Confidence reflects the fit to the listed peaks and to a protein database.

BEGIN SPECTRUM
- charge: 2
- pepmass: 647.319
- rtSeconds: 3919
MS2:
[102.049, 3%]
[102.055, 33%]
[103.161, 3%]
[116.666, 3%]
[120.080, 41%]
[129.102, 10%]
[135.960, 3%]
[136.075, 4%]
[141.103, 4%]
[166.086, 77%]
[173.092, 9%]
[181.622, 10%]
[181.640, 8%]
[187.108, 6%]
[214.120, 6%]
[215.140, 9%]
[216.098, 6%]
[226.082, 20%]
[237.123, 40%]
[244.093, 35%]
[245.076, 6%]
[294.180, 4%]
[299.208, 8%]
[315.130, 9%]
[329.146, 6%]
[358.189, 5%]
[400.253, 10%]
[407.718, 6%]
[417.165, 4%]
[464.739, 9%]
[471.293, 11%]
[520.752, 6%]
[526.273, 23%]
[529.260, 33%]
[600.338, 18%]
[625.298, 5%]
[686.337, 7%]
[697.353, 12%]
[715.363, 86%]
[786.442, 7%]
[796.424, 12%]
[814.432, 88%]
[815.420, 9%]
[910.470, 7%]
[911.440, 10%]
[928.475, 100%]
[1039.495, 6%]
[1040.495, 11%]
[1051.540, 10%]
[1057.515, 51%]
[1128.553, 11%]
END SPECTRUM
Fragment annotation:
166.086  y1+
237.123  y2+
299.208  b3+
400.253  b4+
471.293  b5+
600.338  b6+
715.363  b7+
358.189  b7++
814.432  b8+
407.718  b8++
928.475  b9+
464.739  b9++
1057.515  b10+
529.260  b10++
1128.553  b11+
697.353  b7-H2O+
796.424  b8-H2O+
910.470  b9-H2O+
911.440  b9-NH3+
1039.495  b10-H2O+
1040.495  b10-NH3+
520.752  b10-NH3++
173.092  int. TA
214.120  int. VN
215.140  int. LT
216.098  int. NE-CO
226.082  int. NE-H2O
244.093  int. NE
245.076  int. ED
315.130  int. NEA
329.146  int. DVN
102.055  Imm-E
120.080  Imm-F
Plausible peptides:
1. KGLTAEDVNEAF (very high)
PTMs: none
Formula: C56H88N14O21
Calculated monoisotopic mass: 1292.6248 Da
Share of listed intensity explained: 87%
Cleavages seen: 9 of 11
Termini: one end was not made by the enzyme

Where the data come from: Biological source: Arabidopsis thaliana. The sample: genotype: DCS1 overexpression (YFP tag); treatment: immunoprecipitation bait DCS1 (YFP tag). Digest: trypsin. Instrument = Orbitrap Fusion; fragmentation = HCD.